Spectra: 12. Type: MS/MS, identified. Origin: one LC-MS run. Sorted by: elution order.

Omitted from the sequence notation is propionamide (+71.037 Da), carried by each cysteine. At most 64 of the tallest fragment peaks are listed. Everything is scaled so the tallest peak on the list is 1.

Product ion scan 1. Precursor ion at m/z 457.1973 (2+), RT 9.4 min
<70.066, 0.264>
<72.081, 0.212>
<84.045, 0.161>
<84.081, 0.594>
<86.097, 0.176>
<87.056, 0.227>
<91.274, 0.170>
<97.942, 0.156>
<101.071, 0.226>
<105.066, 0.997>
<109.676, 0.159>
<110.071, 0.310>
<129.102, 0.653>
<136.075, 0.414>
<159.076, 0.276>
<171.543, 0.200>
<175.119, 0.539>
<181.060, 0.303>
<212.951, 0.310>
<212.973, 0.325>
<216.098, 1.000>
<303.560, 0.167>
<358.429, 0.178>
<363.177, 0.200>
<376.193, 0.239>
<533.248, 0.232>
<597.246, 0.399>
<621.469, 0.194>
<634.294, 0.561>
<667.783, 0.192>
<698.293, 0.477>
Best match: SQTSM[+15.9949]GMR (95%)
Chemical formula: C33H60N12O14S2
Bond coverage: 4 of 7
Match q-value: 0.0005
Order not fixed by the main ion series: S1-Q2, S4-M5, G6-M7
Assignments:
<70.066, 0.264> ?
<72.081, 0.212> ?
<84.045, 0.161> Imm-Q-17
<84.081, 0.594> ?
<86.097, 0.176> ?
<87.056, 0.227> ?
<91.274, 0.170> ?
<97.942, 0.156> ?
<101.071, 0.226> Imm-Q
<105.066, 0.997> ?
<109.676, 0.159> ?
<110.071, 0.310> ?
<129.102, 0.653> ?
<136.075, 0.414> ?
<159.076, 0.276> ?
<171.543, 0.200> ?
<175.119, 0.539> y1
<181.060, 0.303> ?
<212.951, 0.310> ?
<212.973, 0.325> ?
<216.098, 1.000> b2
<303.560, 0.167> ?
<358.429, 0.178> ?
<363.177, 0.200> y3
<376.193, 0.239> ?
<533.248, 0.232> y5-64
<597.246, 0.399> y5
<621.469, 0.194> ?
<634.294, 0.561> y6-64
<667.783, 0.192> ?
<698.293, 0.477> y6

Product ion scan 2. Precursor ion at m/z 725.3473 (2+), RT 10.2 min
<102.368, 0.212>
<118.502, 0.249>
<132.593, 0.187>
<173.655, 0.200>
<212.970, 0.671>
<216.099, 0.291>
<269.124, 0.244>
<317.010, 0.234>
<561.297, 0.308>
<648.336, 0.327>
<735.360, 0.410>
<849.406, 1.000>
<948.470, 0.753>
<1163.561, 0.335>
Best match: AGGTSQVNSSGGTQAK (90%)
Chemical formula: C56H96N20O25
Bond coverage: 5 of 15
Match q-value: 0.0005
Order not fixed by the main ion series: A1-T4, S5-Q6, G11-K16
Assignments:
<102.368, 0.212> ?
<118.502, 0.249> ?
<132.593, 0.187> ?
<173.655, 0.200> ?
<212.970, 0.671> ?
<216.099, 0.291> int SQ
<269.124, 0.244> b4-18
<317.010, 0.234> ?
<561.297, 0.308> y6
<648.336, 0.327> ?
<735.360, 0.410> y8
<849.406, 1.000> y9
<948.470, 0.753> y10
<1163.561, 0.335> y12

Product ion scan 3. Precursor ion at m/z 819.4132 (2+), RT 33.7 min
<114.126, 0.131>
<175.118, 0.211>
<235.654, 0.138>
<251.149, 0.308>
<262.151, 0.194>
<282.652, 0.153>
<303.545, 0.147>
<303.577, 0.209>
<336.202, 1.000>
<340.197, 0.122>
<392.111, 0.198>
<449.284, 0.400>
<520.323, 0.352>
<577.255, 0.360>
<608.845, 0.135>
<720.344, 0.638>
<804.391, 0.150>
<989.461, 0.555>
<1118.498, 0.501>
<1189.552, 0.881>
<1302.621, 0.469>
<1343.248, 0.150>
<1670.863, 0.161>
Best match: VVHLAEGGAESDQAVR (90%)
Chemical formula: C68H112N22O25
Bond coverage: 6 of 15
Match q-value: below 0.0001
Order not fixed by the main ion series: G7-V15
Assignments:
<114.126, 0.131> ?
<175.118, 0.211> y1
<235.654, 0.138> ?
<251.149, 0.308> int HL
<262.151, 0.194> ?
<282.652, 0.153> ?
<303.545, 0.147> ?
<303.577, 0.209> ?
<336.202, 1.000> b3
<340.197, 0.122> ?
<392.111, 0.198> ?
<449.284, 0.400> b4
<520.323, 0.352> b5
<577.255, 0.360> ?
<608.845, 0.135> ?
<720.344, 0.638> y14^2
<804.391, 0.150> ?
<989.461, 0.555> y10
<1118.498, 0.501> y11
<1189.552, 0.881> y12
<1302.621, 0.469> y13
<1343.248, 0.150> ?
<1670.863, 0.161> ?

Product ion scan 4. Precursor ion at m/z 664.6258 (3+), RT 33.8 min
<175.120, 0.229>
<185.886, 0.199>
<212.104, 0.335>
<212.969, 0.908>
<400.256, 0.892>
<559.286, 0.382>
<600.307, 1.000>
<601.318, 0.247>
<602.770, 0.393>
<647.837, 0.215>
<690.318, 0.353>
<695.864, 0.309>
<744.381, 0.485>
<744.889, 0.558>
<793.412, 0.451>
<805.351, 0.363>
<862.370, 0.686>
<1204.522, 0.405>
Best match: SQEATEAAPSSAGDMADTPR (90%)
Chemical formula: C78H126N24O35S
Bond coverage: 6 of 19
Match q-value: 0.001
Order not fixed by the main ion series: S1-A8, P9-A12, A16-P19
Assignments:
<175.120, 0.229> y1
<185.886, 0.199> ?
<212.104, 0.335> ?
<212.969, 0.908> ?
<400.256, 0.892> ?
<559.286, 0.382> y5
<600.307, 1.000> ?
<601.318, 0.247> ?
<602.770, 0.393> y12^2
<647.837, 0.215> ?
<690.318, 0.353> y6
<695.864, 0.309> ?
<744.381, 0.485> ?
<744.889, 0.558> ?
<793.412, 0.451> ?
<805.351, 0.363> y7
<862.370, 0.686> y8
<1204.522, 0.405> y12

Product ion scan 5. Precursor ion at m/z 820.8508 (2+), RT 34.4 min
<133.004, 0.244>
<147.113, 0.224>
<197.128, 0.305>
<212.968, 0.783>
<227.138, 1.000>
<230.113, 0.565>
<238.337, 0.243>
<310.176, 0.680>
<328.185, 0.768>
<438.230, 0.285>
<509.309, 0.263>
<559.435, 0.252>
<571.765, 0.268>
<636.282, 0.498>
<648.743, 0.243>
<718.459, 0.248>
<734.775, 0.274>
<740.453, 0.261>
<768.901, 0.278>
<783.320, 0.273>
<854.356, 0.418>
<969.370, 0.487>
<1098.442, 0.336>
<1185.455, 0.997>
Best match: [+42.0106]-ALTQSEDAM[+15.9949]TGDTDK (99%)
Chemical formula: C64H105N17O31S
Bond coverage: 8 of 14
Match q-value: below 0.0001
Order not fixed by the main ion series: A1-L2, S5-E6, T10-D14
Assignments:
<133.004, 0.244> ?
<147.113, 0.224> y1
<197.128, 0.305> ?
<212.968, 0.783> ?
<227.138, 1.000> b2
<230.113, 0.565> int TQ
<238.337, 0.243> ?
<310.176, 0.680> b3-18
<328.185, 0.768> b3
<438.230, 0.285> b4-18
<509.309, 0.263> ?
<559.435, 0.252> ?
<571.765, 0.268> ?
<636.282, 0.498> y6
<648.743, 0.243> y12-17^2
<718.459, 0.248> ?
<734.775, 0.274> ?
<740.453, 0.261> ?
<768.901, 0.278> ?
<783.320, 0.273> y7
<854.356, 0.418> y8
<969.370, 0.487> y9
<1098.442, 0.336> ?
<1185.455, 0.997> y11

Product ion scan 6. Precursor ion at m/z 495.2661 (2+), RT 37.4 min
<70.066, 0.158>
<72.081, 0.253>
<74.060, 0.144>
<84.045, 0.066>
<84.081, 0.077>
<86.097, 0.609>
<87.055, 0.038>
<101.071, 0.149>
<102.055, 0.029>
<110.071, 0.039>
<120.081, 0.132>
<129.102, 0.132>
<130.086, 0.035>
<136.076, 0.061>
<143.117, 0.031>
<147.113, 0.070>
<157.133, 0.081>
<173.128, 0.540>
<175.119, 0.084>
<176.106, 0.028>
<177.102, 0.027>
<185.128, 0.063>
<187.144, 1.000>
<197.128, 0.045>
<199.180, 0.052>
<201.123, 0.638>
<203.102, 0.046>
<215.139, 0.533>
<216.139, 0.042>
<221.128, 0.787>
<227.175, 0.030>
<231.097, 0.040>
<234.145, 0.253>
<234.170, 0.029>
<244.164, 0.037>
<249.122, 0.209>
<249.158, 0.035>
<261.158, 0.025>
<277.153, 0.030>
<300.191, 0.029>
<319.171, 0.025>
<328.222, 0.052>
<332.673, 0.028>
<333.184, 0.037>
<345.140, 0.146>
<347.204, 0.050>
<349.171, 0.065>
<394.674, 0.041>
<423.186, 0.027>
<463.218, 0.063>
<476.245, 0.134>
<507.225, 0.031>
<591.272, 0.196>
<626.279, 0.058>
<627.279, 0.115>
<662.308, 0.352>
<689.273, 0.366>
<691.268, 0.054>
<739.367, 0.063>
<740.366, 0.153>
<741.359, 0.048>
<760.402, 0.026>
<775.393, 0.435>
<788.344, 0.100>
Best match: TLLADEATR (99%)
Chemical formula: C41H72N12O16
Bond coverage: 6 of 8
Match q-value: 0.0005
Order not fixed by the main ion series: T1-L2, A7-T8
Assignments:
<70.066, 0.158> ?
<72.081, 0.253> ?
<74.060, 0.144> a1
<84.045, 0.066> Imm-E-18
<84.081, 0.077> ?
<86.097, 0.609> Imm-L/I
<87.055, 0.038> ?
<101.071, 0.149> ?
<102.055, 0.029> Imm-E
<110.071, 0.039> ?
<120.081, 0.132> ?
<129.102, 0.132> ?
<130.086, 0.035> ?
<136.076, 0.061> ?
<143.117, 0.031> ?
<147.113, 0.070> ?
<157.133, 0.081> ?
<173.128, 0.540> ?
<175.119, 0.084> y1
<176.106, 0.028> ?
<177.102, 0.027> ?
<185.128, 0.063> ?
<187.144, 1.000> a2
<197.128, 0.045> b2-18
<199.180, 0.052> ?
<201.123, 0.638> ?
<203.102, 0.046> ?
<215.139, 0.533> b2
<216.139, 0.042> ?
<221.128, 0.787> ?
<227.175, 0.030> ?
<231.097, 0.040> ?
<234.145, 0.253> ?
<234.170, 0.029> ?
<244.164, 0.037> ?
<249.122, 0.209> ?
<249.158, 0.035> ?
<261.158, 0.025> ?
<277.153, 0.030> ?
<300.191, 0.029> ?
<319.171, 0.025> ?
<328.222, 0.052> b3
<332.673, 0.028> ?
<333.184, 0.037> ?
<345.140, 0.146> ?
<347.204, 0.050> y3
<349.171, 0.065> ?
<394.674, 0.041> ?
<423.186, 0.027> ?
<463.218, 0.063> ?
<476.245, 0.134> y4
<507.225, 0.031> ?
<591.272, 0.196> y5
<626.279, 0.058> ?
<627.279, 0.115> ?
<662.308, 0.352> y6
<689.273, 0.366> ?
<691.268, 0.054> ?
<739.367, 0.063> ?
<740.366, 0.153> ?
<741.359, 0.048> ?
<760.402, 0.026> ?
<775.393, 0.435> y7
<788.344, 0.100> ?

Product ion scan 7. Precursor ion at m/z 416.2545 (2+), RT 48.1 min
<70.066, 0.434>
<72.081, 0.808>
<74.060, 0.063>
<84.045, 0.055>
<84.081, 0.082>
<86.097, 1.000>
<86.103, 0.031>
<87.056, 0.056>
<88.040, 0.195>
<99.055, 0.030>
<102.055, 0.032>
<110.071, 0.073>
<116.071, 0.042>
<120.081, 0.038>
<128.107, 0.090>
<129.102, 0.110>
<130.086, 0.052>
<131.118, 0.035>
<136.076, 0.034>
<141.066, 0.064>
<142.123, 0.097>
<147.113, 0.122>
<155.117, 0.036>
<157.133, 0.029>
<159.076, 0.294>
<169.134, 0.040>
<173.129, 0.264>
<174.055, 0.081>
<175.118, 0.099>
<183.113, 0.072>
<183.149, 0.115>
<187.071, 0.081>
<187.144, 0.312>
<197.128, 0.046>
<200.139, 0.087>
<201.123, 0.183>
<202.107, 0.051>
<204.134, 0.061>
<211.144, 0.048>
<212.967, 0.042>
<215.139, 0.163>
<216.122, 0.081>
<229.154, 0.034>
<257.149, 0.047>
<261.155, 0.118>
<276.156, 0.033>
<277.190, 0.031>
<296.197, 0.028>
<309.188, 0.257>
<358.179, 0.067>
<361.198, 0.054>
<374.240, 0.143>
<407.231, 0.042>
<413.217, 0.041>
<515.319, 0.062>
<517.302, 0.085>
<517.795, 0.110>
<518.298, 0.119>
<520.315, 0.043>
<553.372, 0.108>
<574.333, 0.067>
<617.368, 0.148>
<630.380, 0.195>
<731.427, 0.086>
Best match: ITPLM[+15.9949]IK (95%)
Chemical formula: C38H70N8O10S
Bond coverage: 4 of 6
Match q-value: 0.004
Order not fixed by the main ion series: I1-T2, M5-I6
Assignments:
<70.066, 0.434> Imm-P
<72.081, 0.808> ?
<74.060, 0.063> Imm-T
<84.045, 0.055> ?
<84.081, 0.082> Imm-K-17
<86.097, 1.000> Imm-L/I
<86.103, 0.031> ?
<87.056, 0.056> ?
<88.040, 0.195> ?
<99.055, 0.030> ?
<102.055, 0.032> ?
<110.071, 0.073> ?
<116.071, 0.042> ?
<120.081, 0.038> ?
<128.107, 0.090> ?
<129.102, 0.110> y1-18
<130.086, 0.052> y1-17
<131.118, 0.035> ?
<136.076, 0.034> ?
<141.066, 0.064> ?
<142.123, 0.097> ?
<147.113, 0.122> y1
<155.117, 0.036> ?
<157.133, 0.029> ?
<159.076, 0.294> ?
<169.134, 0.040> ?
<173.129, 0.264> ?
<174.055, 0.081> ?
<175.118, 0.099> ?
<183.113, 0.072> ?
<183.149, 0.115> ?
<187.071, 0.081> ?
<187.144, 0.312> a2
<197.128, 0.046> b2-18
<200.139, 0.087> ?
<201.123, 0.183> ?
<202.107, 0.051> ?
<204.134, 0.061> ?
<211.144, 0.048> ?
<212.967, 0.042> ?
<215.139, 0.163> b2
<216.122, 0.081> ?
<229.154, 0.034> ?
<257.149, 0.047> ?
<261.155, 0.118> ?
<276.156, 0.033> ?
<277.190, 0.031> y5-64^2
<296.197, 0.028> ?
<309.188, 0.257> y5^2
<358.179, 0.067> int PLM[+15.9949]
<361.198, 0.054> ?
<374.240, 0.143> ?
<407.231, 0.042> y3
<413.217, 0.041> ?
<515.319, 0.062> ?
<517.302, 0.085> ?
<517.795, 0.110> ?
<518.298, 0.119> ?
<520.315, 0.043> y4
<553.372, 0.108> y5-64
<574.333, 0.067> ?
<617.368, 0.148> y5
<630.380, 0.195> ?
<731.427, 0.086> ?

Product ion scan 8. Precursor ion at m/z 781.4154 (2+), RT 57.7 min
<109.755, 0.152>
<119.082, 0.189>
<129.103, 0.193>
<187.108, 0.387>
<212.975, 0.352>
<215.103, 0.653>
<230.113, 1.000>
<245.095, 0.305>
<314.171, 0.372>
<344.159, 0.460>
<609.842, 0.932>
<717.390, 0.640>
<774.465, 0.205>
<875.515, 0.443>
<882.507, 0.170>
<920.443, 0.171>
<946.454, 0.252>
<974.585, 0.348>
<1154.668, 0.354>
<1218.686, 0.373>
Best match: TQNPM[+15.9949]VTGTSVLGLK (90%)
Chemical formula: C66H116N18O23S
Bond coverage: 5 of 14
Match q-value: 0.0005
Order not fixed by the main ion series: T1-Q2, P4-M5, G8-K15
Assignments:
<109.755, 0.152> ?
<119.082, 0.189> ?
<129.103, 0.193> y1-18
<187.108, 0.387> int SV
<212.975, 0.352> ?
<215.103, 0.653> ?
<230.113, 1.000> b2
<245.095, 0.305> int PM[+15.9949]
<314.171, 0.372> ?
<344.159, 0.460> b3
<609.842, 0.932> y12^2
<717.390, 0.640> ?
<774.465, 0.205> y8
<875.515, 0.443> y9
<882.507, 0.170> ?
<920.443, 0.171> ?
<946.454, 0.252> ?
<974.585, 0.348> y10
<1154.668, 0.354> ?
<1218.686, 0.373> y12

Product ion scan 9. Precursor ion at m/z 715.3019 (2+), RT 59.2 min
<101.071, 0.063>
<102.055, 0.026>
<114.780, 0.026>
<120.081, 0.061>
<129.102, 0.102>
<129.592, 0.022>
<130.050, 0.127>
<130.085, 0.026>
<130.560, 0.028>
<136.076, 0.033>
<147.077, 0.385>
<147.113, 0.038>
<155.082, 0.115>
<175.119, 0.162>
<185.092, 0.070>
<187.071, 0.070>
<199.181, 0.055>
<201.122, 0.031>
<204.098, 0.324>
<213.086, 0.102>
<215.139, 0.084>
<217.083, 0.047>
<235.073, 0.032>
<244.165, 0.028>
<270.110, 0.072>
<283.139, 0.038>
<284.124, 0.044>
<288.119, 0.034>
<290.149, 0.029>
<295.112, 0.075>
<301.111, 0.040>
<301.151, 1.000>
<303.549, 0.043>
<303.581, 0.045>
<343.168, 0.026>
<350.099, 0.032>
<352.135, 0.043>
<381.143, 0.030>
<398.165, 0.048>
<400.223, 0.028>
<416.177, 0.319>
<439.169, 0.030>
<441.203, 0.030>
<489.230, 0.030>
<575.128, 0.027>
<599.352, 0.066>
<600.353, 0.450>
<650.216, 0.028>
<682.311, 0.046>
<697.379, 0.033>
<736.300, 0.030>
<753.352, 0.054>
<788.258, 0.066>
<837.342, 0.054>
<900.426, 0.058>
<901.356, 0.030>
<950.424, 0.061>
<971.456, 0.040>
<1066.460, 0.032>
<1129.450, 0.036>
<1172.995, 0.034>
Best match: M[+15.9949]FGSSM[+15.9949]DLIDPGQ (99%)
Chemical formula: C59H92N14O23S2
Bond coverage: 9 of 12
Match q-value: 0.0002
Order not fixed by the main ion series: M1-F2, S5-D7
Assignments:
<101.071, 0.063> Imm-Q
<102.055, 0.026> ?
<114.780, 0.026> ?
<120.081, 0.061> Imm-F
<129.102, 0.102> ?
<129.592, 0.022> ?
<130.050, 0.127> y1-17
<130.085, 0.026> ?
<130.560, 0.028> ?
<136.076, 0.033> ?
<147.077, 0.385> y1
<147.113, 0.038> ?
<155.082, 0.115> int PG
<175.119, 0.162> ?
<185.092, 0.070> int DP-28
<187.071, 0.070> y2-17
<199.181, 0.055> ?
<201.122, 0.031> ?
<204.098, 0.324> y2
<213.086, 0.102> int DP
<215.139, 0.084> ?
<217.083, 0.047> ?
<235.073, 0.032> int SM[+15.9949]
<244.165, 0.028> ?
<270.110, 0.072> int DPG
<283.139, 0.038> y3-18
<284.124, 0.044> y3-17
<288.119, 0.034> ?
<290.149, 0.029> ?
<295.112, 0.075> b2
<301.111, 0.040> ?
<301.151, 1.000> y3
<303.549, 0.043> ?
<303.581, 0.045> ?
<343.168, 0.026> ?
<350.099, 0.032> ?
<352.135, 0.043> b3
<381.143, 0.030> ?
<398.165, 0.048> y4-18
<400.223, 0.028> ?
<416.177, 0.319> y4
<439.169, 0.030> b4
<441.203, 0.030> ?
<489.230, 0.030> ?
<575.128, 0.027> ?
<599.352, 0.066> ?
<600.353, 0.450> ?
<650.216, 0.028> ?
<682.311, 0.046> ?
<697.379, 0.033> ?
<736.300, 0.030> ?
<753.352, 0.054> ?
<788.258, 0.066> b7
<837.342, 0.054> b8-64
<900.426, 0.058> ?
<901.356, 0.030> b8
<950.424, 0.061> b9-64
<971.456, 0.040> ?
<1066.460, 0.032> ?
<1129.450, 0.036> b10
<1172.995, 0.034> ?
Further peaks fit a co-eluting peptide: EISEAFASTGFDR [z=2] - y1 (175.119); y6 (682.311); y7 (753.352); y8 (900.426); y9 (971.456)

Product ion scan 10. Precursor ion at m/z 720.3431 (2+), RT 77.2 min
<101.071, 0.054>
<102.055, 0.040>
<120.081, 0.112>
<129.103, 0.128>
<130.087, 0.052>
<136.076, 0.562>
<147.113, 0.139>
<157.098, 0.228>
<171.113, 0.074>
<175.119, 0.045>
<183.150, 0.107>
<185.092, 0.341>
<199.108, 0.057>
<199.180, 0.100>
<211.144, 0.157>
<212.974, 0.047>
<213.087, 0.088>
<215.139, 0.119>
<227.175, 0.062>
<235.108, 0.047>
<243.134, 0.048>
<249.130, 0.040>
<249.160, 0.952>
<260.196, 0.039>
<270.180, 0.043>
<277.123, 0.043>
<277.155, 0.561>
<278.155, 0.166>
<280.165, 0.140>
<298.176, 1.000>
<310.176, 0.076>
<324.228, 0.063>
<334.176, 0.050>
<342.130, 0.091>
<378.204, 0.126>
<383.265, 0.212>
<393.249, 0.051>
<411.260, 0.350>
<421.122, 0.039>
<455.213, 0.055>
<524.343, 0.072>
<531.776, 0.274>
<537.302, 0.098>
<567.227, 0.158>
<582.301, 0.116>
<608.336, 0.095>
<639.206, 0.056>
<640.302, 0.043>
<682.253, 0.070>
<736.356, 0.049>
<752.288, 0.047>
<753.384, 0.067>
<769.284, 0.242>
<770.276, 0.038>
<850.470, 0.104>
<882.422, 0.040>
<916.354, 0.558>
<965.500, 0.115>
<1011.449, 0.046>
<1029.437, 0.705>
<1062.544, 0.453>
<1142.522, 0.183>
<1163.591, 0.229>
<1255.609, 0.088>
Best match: SPLIIFSDCDMK (90%)
Chemical formula: C63H102N14O20S2
Bond coverage: 9 of 11
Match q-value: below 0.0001
Order not fixed by the main ion series: S1-P2, C9-D10
Assignments:
<101.071, 0.054> ?
<102.055, 0.040> ?
<120.081, 0.112> Imm-F
<129.103, 0.128> y1-18
<130.087, 0.052> y1-17
<136.076, 0.562> ?
<147.113, 0.139> y1
<157.098, 0.228> a2
<171.113, 0.074> ?
<175.119, 0.045> ?
<183.150, 0.107> int PL-28
<185.092, 0.341> b2
<199.108, 0.057> ?
<199.180, 0.100> int LI-28
<211.144, 0.157> int PL
<212.974, 0.047> ?
<213.087, 0.088> ?
<215.139, 0.119> ?
<227.175, 0.062> int LI
<235.108, 0.047> int FS
<243.134, 0.048> ?
<249.130, 0.040> ?
<249.160, 0.952> ?
<260.196, 0.039> ?
<270.180, 0.043> a3
<277.123, 0.043> ?
<277.155, 0.561> ?
<278.155, 0.166> y2
<280.165, 0.140> b3-18
<298.176, 1.000> b3
<310.176, 0.076> ?
<324.228, 0.063> int PLI
<334.176, 0.050> ?
<342.130, 0.091> ?
<378.204, 0.126> ?
<383.265, 0.212> a4
<393.249, 0.051> b4-18
<411.260, 0.350> b4
<421.122, 0.039> int CDM
<455.213, 0.055> ?
<524.343, 0.072> b5
<531.776, 0.274> ?
<537.302, 0.098> ?
<567.227, 0.158> y4
<582.301, 0.116> ?
<608.336, 0.095> ?
<639.206, 0.056> ?
<640.302, 0.043> ?
<682.253, 0.070> y5
<736.356, 0.049> ?
<752.288, 0.047> ?
<753.384, 0.067> ?
<769.284, 0.242> y6
<770.276, 0.038> ?
<850.470, 0.104> ?
<882.422, 0.040> ?
<916.354, 0.558> y7
<965.500, 0.115> ?
<1011.449, 0.046> ?
<1029.437, 0.705> y8
<1062.544, 0.453> ?
<1142.522, 0.183> y9
<1163.591, 0.229> ?
<1255.609, 0.088> y10
Further peaks fit a co-eluting peptide: YITPDELANLYK [z=2] - b2 (277.155); y2 (310.176); b3 (378.204); y4 (537.302); y5 (608.336); y7 (850.470); y8 (965.500); y9 (1062.544); y10 (1163.591)

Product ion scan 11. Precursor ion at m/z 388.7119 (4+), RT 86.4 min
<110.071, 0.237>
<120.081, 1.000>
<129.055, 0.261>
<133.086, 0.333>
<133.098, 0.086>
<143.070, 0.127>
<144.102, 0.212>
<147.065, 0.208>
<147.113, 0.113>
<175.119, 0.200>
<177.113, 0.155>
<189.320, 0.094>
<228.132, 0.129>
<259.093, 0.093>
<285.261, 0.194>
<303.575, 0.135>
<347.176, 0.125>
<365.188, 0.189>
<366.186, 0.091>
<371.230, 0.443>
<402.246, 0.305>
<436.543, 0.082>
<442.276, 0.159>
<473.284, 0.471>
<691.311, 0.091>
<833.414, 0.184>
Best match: QHVPLEEFVANLR (90%)
Chemical formula: C70H110N20O20
Bond coverage: 4 of 12
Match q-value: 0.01
Order not fixed by the main ion series: Q1-E7, F8-V9, N11-L12
Assignments:
<110.071, 0.237> Imm-H
<120.081, 1.000> Imm-F
<129.055, 0.261> ?
<133.086, 0.333> ?
<133.098, 0.086> ?
<143.070, 0.127> ?
<144.102, 0.212> ?
<147.065, 0.208> ?
<147.113, 0.113> ?
<175.119, 0.200> y1
<177.113, 0.155> ?
<189.320, 0.094> ?
<228.132, 0.129> int NL
<259.093, 0.093> int EE
<285.261, 0.194> ?
<303.575, 0.135> ?
<347.176, 0.125> ?
<365.188, 0.189> ?
<366.186, 0.091> ?
<371.230, 0.443> ?
<402.246, 0.305> y3
<436.543, 0.082> ?
<442.276, 0.159> ?
<473.284, 0.471> y4
<691.311, 0.091> ?
<833.414, 0.184> b7

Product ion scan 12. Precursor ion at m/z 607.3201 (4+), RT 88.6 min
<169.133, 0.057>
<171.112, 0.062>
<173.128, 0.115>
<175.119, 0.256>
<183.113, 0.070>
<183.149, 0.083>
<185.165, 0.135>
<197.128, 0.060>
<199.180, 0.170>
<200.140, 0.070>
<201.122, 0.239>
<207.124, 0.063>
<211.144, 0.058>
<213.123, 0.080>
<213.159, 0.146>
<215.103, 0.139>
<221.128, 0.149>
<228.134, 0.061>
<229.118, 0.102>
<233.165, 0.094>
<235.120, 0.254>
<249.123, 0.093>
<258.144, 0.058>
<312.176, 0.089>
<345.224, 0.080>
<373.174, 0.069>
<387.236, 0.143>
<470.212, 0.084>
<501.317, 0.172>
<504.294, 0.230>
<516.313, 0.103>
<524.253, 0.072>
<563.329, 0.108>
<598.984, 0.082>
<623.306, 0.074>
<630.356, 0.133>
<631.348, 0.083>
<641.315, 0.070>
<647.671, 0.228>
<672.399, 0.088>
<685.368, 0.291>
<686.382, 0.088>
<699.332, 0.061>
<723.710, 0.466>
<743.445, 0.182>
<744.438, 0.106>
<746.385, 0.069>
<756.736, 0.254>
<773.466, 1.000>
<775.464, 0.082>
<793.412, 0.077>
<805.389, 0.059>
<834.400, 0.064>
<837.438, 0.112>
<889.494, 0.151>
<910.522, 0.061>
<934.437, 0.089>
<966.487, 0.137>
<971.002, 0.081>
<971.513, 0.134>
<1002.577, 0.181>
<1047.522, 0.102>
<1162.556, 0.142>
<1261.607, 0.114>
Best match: SAVDIFFRPQEEPHPLQFLR (90%)
Chemical formula: C113H168N30O30
Bond coverage: 9 of 19
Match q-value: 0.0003
Order not fixed by the main ion series: S1-A2, F6-E12, P15-L16, Q17-L19
Assignments:
<169.133, 0.057> ?
<171.112, 0.062> ?
<173.128, 0.115> ?
<175.119, 0.256> y1
<183.113, 0.070> ?
<183.149, 0.083> ?
<185.165, 0.135> ?
<197.128, 0.060> ?
<199.180, 0.170> ?
<200.140, 0.070> ?
<201.122, 0.239> ?
<207.124, 0.063> ?
<211.144, 0.058> ?
<213.123, 0.080> ?
<213.159, 0.146> ?
<215.103, 0.139> ?
<221.128, 0.149> ?
<228.134, 0.061> ?
<229.118, 0.102> ?
<233.165, 0.094> ?
<235.120, 0.254> ?
<249.123, 0.093> ?
<258.144, 0.058> b3
<312.176, 0.089> ?
<345.224, 0.080> ?
<373.174, 0.069> b4
<387.236, 0.143> y6^2
<470.212, 0.084> ?
<501.317, 0.172> ?
<504.294, 0.230> y8^2
<516.313, 0.103> ?
<524.253, 0.072> ?
<563.329, 0.108> y4
<598.984, 0.082> ?
<623.306, 0.074> ?
<630.356, 0.133> ?
<631.348, 0.083> ?
<641.315, 0.070> ?
<647.671, 0.228> y15^3
<672.399, 0.088> ?
<685.368, 0.291> y16^3
<686.382, 0.088> ?
<699.332, 0.061> ?
<723.710, 0.466> y17^3
<743.445, 0.182> ?
<744.438, 0.106> ?
<746.385, 0.069> ?
<756.736, 0.254> y18^3
<773.466, 1.000> y6
<775.464, 0.082> ?
<793.412, 0.077> ?
<805.389, 0.059> ?
<834.400, 0.064> ?
<837.438, 0.112> ?
<889.494, 0.151> ?
<910.522, 0.061> y7
<934.437, 0.089> ?
<966.487, 0.137> ?
<971.002, 0.081> y15^2
<971.513, 0.134> ?
<1002.577, 0.181> ?
<1047.522, 0.102> ?
<1162.556, 0.142> ?
<1261.607, 0.114> ?

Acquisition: The analysed material came from Bos taurus. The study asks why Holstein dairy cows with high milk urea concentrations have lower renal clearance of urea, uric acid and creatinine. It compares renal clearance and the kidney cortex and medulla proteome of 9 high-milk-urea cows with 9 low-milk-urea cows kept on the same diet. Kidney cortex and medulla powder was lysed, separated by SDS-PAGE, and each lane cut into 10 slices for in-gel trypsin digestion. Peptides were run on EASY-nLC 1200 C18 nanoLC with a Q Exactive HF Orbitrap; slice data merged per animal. Experimental condition: strain: German Holstein; material: kidney cortex and medulla; medium: total mixed ration, 15% crude protein. The proteins underwent trypsin digestion. Acquisition was done on Q Exactive HF.